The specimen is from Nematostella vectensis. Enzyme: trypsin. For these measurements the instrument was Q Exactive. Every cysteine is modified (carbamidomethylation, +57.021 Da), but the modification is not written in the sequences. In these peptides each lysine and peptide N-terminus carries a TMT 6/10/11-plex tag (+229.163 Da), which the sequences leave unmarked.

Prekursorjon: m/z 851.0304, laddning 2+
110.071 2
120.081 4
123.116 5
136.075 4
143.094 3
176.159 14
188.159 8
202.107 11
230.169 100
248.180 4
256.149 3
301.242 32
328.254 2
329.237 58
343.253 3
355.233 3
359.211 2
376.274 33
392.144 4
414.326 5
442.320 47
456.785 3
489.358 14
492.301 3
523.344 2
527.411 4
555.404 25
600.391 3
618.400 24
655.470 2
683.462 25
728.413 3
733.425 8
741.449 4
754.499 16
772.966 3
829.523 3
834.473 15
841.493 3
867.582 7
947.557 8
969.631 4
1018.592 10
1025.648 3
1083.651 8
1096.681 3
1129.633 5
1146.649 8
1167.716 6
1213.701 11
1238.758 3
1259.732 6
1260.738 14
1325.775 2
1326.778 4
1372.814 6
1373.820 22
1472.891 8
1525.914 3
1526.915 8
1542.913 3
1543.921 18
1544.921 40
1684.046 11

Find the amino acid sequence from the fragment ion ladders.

The precursor ion (m/z 851.0304, charge 2+) has a neutral mass of 1700.046 Da.

y series, C-terminal end first, starting from the mass of water plus a proton (19.018):
y1 376.274: +357.256 = K(+229.16)
y2 489.358: +113.084 = L/I
y3 618.400: +129.042 = E
y4 733.425: +115.025 = D
y5 834.473: +101.048 = T
y6 947.557: +113.084 = L/I
y7 1018.592: +71.035 = A
y8 1146.649: +128.057 = Q
y9 1259.732: +113.083 = L/I
y10 1372.814: +113.082 = L/I
From: last y ion; to: whole peptide (MH+); difference: 328.24 = V with the terminal +229.16

b series read N-terminus first; origin at a proton (1.007):
b1 329.237: +328.230 = V with the terminal +229.16
b2 442.320: +113.083 = L/I
b3 555.404: +113.084 = L/I
b4 683.462: +128.058 = Q
b5 754.499: +71.037 = A
b6 867.582: +113.083 = L/I
b8 1083.651: +216.069 = maybe D + T, or E + S; order not shown
b10 1325.775: +242.124 = maybe E + L/I; order not shown
(MH+ - H2O) less the final b ion: 357.27 = K(+229.16)

The peptide that matches is VLLQALTDELK, with a calculated mass of 1700.049 Da. The mass differences alone cannot distinguish L from I.

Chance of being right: 99%
Fragment matches:
m/z 230.169: whole tag
m/z 301.242: a1
m/z 329.237: b1
m/z 355.233: int(LLQ)
m/z 376.274: y1
m/z 414.326: a2
m/z 442.320: b2
m/z 489.358: y2
m/z 527.411: a3
m/z 555.404: b3
m/z 600.391: y3-H2O
m/z 618.400: y3
m/z 655.470: a4
m/z 683.462: b4
m/z 733.425: y4
m/z 754.499: b5
m/z 834.473: y5
m/z 867.582: b6
m/z 947.557: y6
m/z 1018.592: y7
m/z 1083.651: b8
m/z 1129.633: y8-NH3
m/z 1146.649: y8
m/z 1259.732: y9
m/z 1325.775: b10
m/z 1372.814: y10